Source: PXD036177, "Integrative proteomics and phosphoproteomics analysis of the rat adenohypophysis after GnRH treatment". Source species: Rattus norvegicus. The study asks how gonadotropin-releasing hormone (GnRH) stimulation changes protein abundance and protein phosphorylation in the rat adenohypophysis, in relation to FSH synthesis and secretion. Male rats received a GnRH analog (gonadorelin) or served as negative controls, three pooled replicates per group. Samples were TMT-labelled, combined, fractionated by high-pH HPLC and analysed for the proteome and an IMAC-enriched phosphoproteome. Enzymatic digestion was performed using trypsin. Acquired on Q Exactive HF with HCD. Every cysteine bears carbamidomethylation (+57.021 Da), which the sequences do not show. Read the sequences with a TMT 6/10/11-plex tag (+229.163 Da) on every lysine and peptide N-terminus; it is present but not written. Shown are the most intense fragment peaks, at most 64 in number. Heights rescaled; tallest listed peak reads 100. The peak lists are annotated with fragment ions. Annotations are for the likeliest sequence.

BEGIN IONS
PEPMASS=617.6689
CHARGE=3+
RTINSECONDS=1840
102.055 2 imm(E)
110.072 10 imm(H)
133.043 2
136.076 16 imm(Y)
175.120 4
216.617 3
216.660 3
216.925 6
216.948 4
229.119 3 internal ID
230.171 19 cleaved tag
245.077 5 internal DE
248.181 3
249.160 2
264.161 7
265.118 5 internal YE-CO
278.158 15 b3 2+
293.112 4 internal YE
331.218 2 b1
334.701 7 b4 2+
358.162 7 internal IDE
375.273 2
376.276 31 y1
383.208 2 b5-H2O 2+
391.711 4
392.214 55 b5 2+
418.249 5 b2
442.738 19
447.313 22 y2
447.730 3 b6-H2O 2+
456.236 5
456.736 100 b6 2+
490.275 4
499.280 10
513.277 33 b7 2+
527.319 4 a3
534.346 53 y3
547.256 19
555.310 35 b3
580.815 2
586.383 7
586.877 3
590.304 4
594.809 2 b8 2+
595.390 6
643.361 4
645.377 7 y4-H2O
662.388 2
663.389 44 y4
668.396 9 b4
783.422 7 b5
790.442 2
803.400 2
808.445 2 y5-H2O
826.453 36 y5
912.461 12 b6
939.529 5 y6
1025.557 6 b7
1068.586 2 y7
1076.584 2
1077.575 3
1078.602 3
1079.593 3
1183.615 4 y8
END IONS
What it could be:
1. TSHIDELYESAK | confident, 99%
Elemental formula: C76[13C]8H133N17[15N]2O27; Monoisotopic mass: 1849.9827 Da; Explained intensity: 80%; Taxon: Rattus norvegicus; Termini: one end was not made by the enzyme